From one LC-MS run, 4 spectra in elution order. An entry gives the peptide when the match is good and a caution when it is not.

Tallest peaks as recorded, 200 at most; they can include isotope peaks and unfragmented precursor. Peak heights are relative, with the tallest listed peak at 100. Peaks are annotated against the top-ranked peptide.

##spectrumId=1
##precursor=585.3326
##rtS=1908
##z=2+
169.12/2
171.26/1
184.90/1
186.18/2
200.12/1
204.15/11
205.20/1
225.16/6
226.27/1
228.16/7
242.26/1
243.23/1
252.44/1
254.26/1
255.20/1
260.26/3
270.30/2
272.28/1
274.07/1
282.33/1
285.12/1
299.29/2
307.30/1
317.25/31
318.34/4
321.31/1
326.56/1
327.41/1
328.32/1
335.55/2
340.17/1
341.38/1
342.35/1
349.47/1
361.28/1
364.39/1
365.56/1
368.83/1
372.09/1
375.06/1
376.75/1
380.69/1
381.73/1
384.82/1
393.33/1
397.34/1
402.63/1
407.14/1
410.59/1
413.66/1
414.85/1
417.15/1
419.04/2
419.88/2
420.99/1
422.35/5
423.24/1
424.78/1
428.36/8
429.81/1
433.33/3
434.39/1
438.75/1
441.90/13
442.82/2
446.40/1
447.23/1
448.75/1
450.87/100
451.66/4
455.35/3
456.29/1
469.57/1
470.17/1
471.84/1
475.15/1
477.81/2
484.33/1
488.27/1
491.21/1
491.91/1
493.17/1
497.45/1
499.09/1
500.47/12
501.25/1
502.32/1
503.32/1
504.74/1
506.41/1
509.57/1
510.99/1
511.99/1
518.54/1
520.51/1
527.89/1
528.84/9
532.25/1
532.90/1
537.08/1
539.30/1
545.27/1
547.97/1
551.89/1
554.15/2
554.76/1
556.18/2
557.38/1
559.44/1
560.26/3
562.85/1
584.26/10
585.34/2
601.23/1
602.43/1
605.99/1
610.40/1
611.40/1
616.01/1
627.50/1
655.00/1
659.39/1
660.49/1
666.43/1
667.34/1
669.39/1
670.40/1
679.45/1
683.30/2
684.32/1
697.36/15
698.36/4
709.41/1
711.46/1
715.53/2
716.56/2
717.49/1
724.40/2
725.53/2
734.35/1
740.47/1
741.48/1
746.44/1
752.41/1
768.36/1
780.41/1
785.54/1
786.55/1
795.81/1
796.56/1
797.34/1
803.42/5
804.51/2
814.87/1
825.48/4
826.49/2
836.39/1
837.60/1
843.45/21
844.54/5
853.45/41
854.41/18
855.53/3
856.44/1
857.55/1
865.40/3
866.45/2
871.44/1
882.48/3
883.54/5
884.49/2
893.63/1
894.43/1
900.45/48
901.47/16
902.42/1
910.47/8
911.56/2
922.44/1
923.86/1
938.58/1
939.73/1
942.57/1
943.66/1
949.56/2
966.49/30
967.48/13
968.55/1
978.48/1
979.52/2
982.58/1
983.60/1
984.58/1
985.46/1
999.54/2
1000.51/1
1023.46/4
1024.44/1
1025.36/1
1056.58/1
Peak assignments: 204.15 (y1 +K(cam)) | 317.25 (y2 +I) | 560.26 (y4 +NE) | 803.42 (y6 +SR) | 900.45 (y7 +P) | 450.87 (y7++) | 500.47 (y8++ +V) | 528.84 (y9++ +G) | 853.45 (b8) | 966.49 (b9 +I) | 186.18 (y1-H2O) | 882.48 (y7-H2O) | 883.54 (y7-NH3) | 441.90 (y7-H2O++) | 949.56 (b9-NH3) | 825.48 (a8) | 804.51 (y6 13C) | 854.41 (b8 13C) | 884.49 (y7-NH3 13C) | 901.47 (y7 13C) | 967.48 (b9 13C)
Match: LGVPSRNEIK(cam) (confidence 65%); alternatively LGVPSRNE(cam)IK (confidence 10%)
Localization is not certain.
Precursor neutral mass: 1168.651 Da

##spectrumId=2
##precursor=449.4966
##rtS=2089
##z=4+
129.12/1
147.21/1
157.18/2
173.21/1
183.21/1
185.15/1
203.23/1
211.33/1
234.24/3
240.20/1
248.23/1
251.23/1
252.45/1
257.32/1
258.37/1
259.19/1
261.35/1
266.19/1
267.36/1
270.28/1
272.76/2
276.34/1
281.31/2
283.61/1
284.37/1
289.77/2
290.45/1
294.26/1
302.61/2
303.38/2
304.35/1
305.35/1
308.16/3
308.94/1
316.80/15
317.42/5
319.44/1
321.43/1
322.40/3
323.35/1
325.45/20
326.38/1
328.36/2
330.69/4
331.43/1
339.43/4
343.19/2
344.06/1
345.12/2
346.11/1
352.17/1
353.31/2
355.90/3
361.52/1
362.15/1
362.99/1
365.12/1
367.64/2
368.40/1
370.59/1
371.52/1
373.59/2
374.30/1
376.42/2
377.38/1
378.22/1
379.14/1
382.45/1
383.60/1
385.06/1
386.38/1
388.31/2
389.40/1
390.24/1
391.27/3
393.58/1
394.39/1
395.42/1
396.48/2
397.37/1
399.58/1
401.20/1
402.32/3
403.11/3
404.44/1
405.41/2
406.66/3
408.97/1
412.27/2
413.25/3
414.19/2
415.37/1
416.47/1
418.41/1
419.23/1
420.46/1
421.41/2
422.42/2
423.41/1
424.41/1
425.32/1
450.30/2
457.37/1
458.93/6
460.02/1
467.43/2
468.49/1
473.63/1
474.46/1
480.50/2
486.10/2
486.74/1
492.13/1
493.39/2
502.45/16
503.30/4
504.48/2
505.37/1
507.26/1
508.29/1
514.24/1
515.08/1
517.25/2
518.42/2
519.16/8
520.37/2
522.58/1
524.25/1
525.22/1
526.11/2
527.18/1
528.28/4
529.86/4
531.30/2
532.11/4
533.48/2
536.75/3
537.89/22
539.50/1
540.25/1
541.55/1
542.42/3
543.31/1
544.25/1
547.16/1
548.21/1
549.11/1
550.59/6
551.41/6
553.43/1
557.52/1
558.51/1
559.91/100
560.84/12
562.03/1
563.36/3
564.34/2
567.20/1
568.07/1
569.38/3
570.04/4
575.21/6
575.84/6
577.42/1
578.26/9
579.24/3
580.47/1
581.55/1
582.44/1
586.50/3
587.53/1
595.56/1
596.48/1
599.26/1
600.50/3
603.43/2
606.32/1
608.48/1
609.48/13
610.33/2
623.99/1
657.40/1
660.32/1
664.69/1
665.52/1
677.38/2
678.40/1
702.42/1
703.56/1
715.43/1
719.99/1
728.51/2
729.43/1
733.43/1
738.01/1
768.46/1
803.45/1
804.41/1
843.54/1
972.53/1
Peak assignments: 517.25 (y4) | 458.93 (y7++ +LTK(cam)) | 502.45 (y8++ +S) | 559.91 (y9++ +D) | 609.48 (y10++ +V) | 537.89 (y13+++ +HQQ) | 578.26 (b5) | 579.24 (b5 13C)
Match: ALHQQVDSLTK(cam)QIEK (confidence 60%); alternatively ALHQQVDSLTKQIE(cam)K (confidence 10%)
Localization is not certain.
Precursor neutral mass: 1793.957 Da

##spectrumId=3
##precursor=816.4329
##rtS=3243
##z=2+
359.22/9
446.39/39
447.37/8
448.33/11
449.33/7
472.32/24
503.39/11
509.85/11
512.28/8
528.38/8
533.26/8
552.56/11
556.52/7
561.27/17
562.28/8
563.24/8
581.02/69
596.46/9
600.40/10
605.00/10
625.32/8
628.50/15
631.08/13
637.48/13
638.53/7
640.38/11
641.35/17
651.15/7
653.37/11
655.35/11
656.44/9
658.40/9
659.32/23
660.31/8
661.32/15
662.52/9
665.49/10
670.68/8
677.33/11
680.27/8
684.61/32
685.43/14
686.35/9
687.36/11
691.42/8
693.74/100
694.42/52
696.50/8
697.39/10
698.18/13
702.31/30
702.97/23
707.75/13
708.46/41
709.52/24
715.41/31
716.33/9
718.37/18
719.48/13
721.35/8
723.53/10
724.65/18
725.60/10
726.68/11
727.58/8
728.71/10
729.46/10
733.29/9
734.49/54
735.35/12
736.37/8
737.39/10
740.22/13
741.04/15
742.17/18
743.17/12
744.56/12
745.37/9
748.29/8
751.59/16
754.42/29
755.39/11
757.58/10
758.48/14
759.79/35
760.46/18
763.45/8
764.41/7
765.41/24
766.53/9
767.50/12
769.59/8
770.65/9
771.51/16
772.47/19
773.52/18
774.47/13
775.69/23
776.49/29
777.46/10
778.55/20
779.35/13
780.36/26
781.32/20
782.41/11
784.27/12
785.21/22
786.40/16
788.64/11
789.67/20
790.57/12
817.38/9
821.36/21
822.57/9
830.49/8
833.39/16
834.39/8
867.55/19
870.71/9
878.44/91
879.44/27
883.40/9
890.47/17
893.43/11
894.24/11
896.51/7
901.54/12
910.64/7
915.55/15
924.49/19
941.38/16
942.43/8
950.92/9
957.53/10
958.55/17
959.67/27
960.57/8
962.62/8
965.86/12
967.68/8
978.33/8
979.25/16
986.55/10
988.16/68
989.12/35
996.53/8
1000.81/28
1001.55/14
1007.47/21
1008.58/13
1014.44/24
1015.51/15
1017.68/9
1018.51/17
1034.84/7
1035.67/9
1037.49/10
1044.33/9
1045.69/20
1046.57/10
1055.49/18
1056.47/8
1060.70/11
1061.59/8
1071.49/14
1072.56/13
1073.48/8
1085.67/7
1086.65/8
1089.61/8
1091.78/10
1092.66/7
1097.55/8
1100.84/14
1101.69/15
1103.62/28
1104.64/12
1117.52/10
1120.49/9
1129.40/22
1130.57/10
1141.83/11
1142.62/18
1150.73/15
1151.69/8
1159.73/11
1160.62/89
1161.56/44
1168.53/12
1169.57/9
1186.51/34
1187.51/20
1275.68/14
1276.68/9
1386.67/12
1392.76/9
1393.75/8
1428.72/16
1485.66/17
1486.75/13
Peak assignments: 359.22 (y3 +LVK) | 446.39 (y4 +S) | 561.27 (y5 +D) | 708.46 (y6 +F) | 821.36 (y7 +L) | 1103.62 (y9 +PK(cam)) | 1160.62 (y10 +G) | 581.02 (y10++) | 1275.68 (y11 +D) | 759.79 (y13++ +DQ) | 472.32 (b4) | 924.49 (b8) | 1071.49 (b9 +F) | 1186.51 (b10 +D) | 1386.67 (b12 +SL) | 1485.66 (b13 +V) | 1085.67 (y9-H2O) | 1086.65 (y9-NH3) | 512.28 (b5-NH3) | 896.51 (a8) | 447.37 (y4 13C) | 562.28 (y5 13C) | 709.52 (y6 13C) | 1104.64 (y9 13C) | 1161.56 (y10 13C) | 1187.51 (b10 13C) | 1276.68 (y11 13C) | 1486.75 (b13 13C)
Match: IDQDGPK(cam)LFDSLVK (confidence 55%); alternatively IDQDGPKLFD(cam)SLVK (confidence 15%)
Localization is not certain.
Precursor neutral mass: 1630.851 Da

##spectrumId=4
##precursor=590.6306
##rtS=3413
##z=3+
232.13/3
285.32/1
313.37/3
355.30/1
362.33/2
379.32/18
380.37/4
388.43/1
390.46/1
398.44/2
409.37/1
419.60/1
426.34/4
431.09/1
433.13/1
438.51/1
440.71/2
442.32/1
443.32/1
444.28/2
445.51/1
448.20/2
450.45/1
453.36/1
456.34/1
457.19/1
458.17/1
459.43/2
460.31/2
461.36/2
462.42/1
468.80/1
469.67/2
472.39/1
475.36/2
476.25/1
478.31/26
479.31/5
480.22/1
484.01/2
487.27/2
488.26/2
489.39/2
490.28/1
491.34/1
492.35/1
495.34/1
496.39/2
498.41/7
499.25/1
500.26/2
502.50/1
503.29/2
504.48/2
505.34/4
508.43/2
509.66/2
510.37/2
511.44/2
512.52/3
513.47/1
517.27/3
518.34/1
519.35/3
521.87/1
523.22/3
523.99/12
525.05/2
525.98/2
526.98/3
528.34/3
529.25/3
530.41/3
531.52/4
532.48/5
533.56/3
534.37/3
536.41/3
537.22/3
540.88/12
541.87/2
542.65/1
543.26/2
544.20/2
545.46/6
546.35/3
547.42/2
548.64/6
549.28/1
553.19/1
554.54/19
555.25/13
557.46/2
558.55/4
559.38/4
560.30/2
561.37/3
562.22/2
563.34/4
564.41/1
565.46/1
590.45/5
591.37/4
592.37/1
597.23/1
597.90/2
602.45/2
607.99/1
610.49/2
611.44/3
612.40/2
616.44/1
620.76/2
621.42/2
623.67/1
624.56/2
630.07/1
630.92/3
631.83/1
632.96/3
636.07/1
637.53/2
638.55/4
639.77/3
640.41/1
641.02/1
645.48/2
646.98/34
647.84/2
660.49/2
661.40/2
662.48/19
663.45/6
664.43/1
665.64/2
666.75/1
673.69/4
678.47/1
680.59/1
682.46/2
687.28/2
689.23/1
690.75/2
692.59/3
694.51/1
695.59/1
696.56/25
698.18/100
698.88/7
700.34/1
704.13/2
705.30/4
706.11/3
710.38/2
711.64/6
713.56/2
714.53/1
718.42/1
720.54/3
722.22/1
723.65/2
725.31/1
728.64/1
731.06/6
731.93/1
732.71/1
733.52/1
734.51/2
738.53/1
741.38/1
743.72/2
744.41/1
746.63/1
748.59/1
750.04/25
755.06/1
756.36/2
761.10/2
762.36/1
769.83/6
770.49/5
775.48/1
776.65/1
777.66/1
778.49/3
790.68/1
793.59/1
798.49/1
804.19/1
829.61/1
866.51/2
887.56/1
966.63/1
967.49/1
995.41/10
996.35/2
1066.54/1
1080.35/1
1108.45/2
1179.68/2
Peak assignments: 232.13 (y2 +GR) | 379.32 (y3 +F) | 478.31 (y4 +V) | 662.48 (y6 +AL) | 995.41 (b10) | 554.54 (b11++ +I) | 646.98 (b13++ +AL) | 696.56 (b14++ +V) | 380.37 (y3 13C) | 479.31 (y4 13C) | 663.45 (y6 13C) | 996.35 (b10 13C)
Match: AVEHAN(deam)GGEEIALVFGR (confidence 85%)
Formula: C77H120N22O26
Theoretical neutral mass: 1768.8744 Da
Precursor neutral mass: 1768.870 Da

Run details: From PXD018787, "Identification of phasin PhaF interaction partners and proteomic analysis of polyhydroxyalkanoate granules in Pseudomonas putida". Source species: Pseudomonas putida KT2440. The study identifies proteins interacting with the PHA granule phasin PhaF in Pseudomonas putida KT2440 by His6-PhaF pull-down compared with no-bait controls on Ni-Sepharose. Separately, the PHA granule-associated proteome was determined using granules isolated by glycerol or sucrose gradient methods from cells grown under nitrogen-limited, PHA-accumulating conditions. Experimental condition: strain: KT2440; material: soluble cell lysate, Ni-Sepharose eluate; treatment: His6-PhaF bait pull-down; medium: M63 nitrogen-limited minimal medium with 15 mM sodium octanoate; time: 24 hours; extract: Ni-Sepharose affinity elution. The proteins were cleaved with trypsin. These are CID spectra acquired on LTQ Orbitrap Velos. Fragment tolerance: 0.5 m/z.